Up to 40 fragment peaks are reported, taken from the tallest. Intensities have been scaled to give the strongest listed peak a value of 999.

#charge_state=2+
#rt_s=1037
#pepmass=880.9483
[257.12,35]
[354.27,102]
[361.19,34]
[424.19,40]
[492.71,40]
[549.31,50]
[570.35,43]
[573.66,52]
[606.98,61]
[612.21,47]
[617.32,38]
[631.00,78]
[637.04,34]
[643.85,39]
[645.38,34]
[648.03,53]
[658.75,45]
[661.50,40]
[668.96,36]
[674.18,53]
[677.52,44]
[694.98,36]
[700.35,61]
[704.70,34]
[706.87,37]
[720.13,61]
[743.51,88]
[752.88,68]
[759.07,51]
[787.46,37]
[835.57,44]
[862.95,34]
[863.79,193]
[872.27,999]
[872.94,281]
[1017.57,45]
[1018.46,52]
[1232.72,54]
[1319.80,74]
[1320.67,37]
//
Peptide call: QQNASSKTEANQLSVR, firm, 99%
Molecular formula: C70H121N25O28; Error: +0.4 ppm; Neutral mass: 1759.882 Da; Stretches of unproven order: Q1-A4, K7-E9, A10-L13, S14-R16
Peak identities: b3-NH3 (354.27), y3 (361.19), b4-H2O (424.19), y10(2+) (573.66), y7 (787.46), precursor-H2O(2+) (872.27), y11 (1232.72), y12 (1319.80), y12 isotope (1320.67)

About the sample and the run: This sample is of Methylorubrum extorquens PA1 origin. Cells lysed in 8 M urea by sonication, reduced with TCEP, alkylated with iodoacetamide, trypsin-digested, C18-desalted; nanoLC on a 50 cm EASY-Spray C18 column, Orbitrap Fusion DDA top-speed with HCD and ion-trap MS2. Sample conditions: strain: PA1; material: bacterial cells. Proteins were digested with trypsin. Peptides were fragmented with HCD and the spectra were recorded on Orbitrap Fusion. The fragment scans are low resolution (about ±0.5 m/z).